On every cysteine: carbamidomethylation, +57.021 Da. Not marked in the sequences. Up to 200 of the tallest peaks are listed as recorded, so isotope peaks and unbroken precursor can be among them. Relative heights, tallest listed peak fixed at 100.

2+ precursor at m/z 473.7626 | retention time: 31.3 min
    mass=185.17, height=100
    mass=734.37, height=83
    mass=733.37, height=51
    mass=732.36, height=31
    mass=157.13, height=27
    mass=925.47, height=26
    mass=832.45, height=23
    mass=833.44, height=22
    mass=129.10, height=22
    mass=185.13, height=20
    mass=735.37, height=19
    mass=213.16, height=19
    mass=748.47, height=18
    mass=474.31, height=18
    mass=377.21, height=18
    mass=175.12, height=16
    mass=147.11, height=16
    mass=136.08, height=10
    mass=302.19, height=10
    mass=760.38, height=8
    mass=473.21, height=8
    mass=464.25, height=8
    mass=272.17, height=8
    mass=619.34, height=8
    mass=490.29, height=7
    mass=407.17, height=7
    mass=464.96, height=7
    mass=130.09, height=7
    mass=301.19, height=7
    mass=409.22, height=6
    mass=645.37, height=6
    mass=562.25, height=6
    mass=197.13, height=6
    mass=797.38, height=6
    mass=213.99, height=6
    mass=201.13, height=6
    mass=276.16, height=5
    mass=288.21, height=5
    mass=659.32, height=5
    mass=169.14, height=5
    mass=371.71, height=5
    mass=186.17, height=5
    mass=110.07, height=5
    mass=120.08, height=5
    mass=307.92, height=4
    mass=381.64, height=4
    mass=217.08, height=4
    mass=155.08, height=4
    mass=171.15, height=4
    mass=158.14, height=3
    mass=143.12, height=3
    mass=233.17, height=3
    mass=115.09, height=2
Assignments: y1 (147.11); y2 (276.16); y3 (377.21); y4 (490.29); y5 (619.34); y6 (734.37); y7 (833.44); b2 (213.16); y1-H2O (129.10); y1-NH3 (130.09); a2 (185.17); a2 iso1 (186.17); y6 iso1 (735.37)
Putative peptide: LVN[Deamidated]ELTEK - 99%
Modified residues: deamidation on N3
Elemental formula: C41H71N9O16
Mass error: +9.3 ppm
Matched intensity: 45%
Protein: Kinectin (KTN1, Q86UP2)
Organism: Homo sapiens
Neutral mass: 945.511 Da
Residues the ladder does not order: none

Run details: Organism of origin: Homo sapiens. The peptides come from proteins digested with trypsin. Fragmentation by HCD.